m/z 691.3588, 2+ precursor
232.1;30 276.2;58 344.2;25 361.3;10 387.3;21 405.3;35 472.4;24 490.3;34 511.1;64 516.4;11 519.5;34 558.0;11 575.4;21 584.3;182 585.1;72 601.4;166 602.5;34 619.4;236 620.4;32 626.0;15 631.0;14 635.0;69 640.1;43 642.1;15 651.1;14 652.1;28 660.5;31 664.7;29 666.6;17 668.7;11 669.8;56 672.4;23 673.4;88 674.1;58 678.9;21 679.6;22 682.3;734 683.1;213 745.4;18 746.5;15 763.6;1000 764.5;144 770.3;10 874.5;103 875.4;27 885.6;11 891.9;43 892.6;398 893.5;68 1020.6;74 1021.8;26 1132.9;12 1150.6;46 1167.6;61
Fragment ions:
y2 +GR	232.1
y3 +E	361.3
y5 +GT	519.5
y7 +PF	763.6
y8 +E	892.6
y9 +K	1020.6
y9^2	511.1
y10 +F	1167.6
y10^2	584.3
y11^2 +T	635.0
b4	490.3
b5 +E	619.4
y8-H2O	874.5
b4-H2O	472.4
b5-H2O	601.4
precursor-H2O^2	682.3
b5 iso1	620.4
y7 iso1	764.5
y8 iso1	893.5
Top hit: LTFKEPFGTEGR, probability 99%
Mods: none; Chemical formula: C63H96N16O19; Precursor error: -0.5 ppm; Explained intensity: 74%; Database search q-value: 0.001; From protein: Glucose-6-phosphate 1-dehydrogenase (G6PD, P11413); Species: Homo sapiens; Neutral mass: 1380.703 Da; Peptide ends: one end was not made by the enzyme; Residues whose order the peaks leave open: P6-F7, G8-T9, G11-R12

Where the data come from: Species sampled: Homo sapiens. Sample details: strain: HEK293T; material: Flag-immunopurified G6PD from cells; genotype: G6PD site-specific acetyl-lysine K432; extract: in-gel trypsin digest of G6PD band. The sample was digested using trypsin. Run on LTQ Orbitrap, fragmented with CID. Fragment tolerance: 0.5 m/z.